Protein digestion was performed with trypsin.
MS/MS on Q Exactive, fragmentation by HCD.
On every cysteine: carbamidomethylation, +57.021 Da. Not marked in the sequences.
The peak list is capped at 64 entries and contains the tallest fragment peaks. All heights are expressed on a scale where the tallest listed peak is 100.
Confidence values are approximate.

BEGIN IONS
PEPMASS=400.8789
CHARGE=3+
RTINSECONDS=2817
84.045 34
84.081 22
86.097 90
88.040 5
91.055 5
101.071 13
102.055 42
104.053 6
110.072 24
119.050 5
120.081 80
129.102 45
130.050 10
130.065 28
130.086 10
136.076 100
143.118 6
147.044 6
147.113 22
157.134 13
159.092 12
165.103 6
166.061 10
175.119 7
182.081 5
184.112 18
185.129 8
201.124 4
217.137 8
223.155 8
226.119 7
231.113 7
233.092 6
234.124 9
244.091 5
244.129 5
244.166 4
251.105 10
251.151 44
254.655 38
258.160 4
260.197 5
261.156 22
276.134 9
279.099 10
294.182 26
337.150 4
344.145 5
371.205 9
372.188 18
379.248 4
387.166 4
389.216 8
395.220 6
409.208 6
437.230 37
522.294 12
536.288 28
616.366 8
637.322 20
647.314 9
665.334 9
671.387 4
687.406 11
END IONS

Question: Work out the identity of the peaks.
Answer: {"84.045": "imm E-H2O", "84.081": "imm K-NH3", "86.097": "imm L/I", "101.071": "imm Q", "102.055": "imm E", "110.072": "imm H", "120.081": "imm F", "129.102": "y1-H2O", "130.086": "y1-NH3", "147.113": "y1", "159.092": "imm W", "223.155": "a2", "244.129": "y2-NH3", "251.151": "b2", "261.156": "y2", "371.205": "y3-H2O", "372.188": "y3-NH3", "389.216": "y3", "437.230": "b3", "647.314": "y5-H2O"}

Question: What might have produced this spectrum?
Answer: LHWVEFQNK (prob. 99%)

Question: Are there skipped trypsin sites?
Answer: No site was missed.